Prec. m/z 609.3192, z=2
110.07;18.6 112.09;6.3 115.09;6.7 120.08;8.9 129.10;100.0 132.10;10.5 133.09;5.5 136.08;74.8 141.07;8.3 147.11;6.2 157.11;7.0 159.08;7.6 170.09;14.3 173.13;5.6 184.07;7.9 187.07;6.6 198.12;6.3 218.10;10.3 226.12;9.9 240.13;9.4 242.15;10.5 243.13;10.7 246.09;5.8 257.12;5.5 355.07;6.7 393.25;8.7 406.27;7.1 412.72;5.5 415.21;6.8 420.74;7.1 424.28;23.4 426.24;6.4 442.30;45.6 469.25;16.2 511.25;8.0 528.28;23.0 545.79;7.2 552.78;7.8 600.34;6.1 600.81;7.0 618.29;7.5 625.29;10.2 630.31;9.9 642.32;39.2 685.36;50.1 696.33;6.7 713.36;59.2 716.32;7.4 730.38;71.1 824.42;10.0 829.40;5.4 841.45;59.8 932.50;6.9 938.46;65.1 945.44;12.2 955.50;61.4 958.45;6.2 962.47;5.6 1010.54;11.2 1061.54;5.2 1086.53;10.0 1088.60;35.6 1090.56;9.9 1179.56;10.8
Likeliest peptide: RELENAKNML [confident]
Modifications: none | Molecular formula: C50H88N16O17S | Explained intensity: 40% | Cleavages seen: 6 of 9 | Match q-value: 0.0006 | Observed mass: 1216.624 Da | Residues the ladder does not order: R1-E4
Ion assignments:
  112.09 imm. R-NH3
  132.10 y1
  412.72 b7-NH3 2+
  469.25 b8-H2O 2+
  511.25 b4-NH3
  528.28 b4
  600.81 parent-NH3 2+
  625.29 b5-NH3
  642.32 b5
  685.36 a6
  696.33 b6-NH3
  713.36 b6
  824.42 b7-NH3
  841.45 b7
  938.46 b8-NH3
  955.50 b8
  1086.53 b9

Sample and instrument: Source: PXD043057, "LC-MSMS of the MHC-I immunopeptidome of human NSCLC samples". Sample source (organism): Homo sapiens. Conditions of this sample: material: lung tumor tissue; clinical group: non-small cell lung carcinoma; extract: MHC class I immunoprecipitation (W6/32), eluted peptides. Digestion: none; peptides measured without protease treatment. The data come from orbitrap.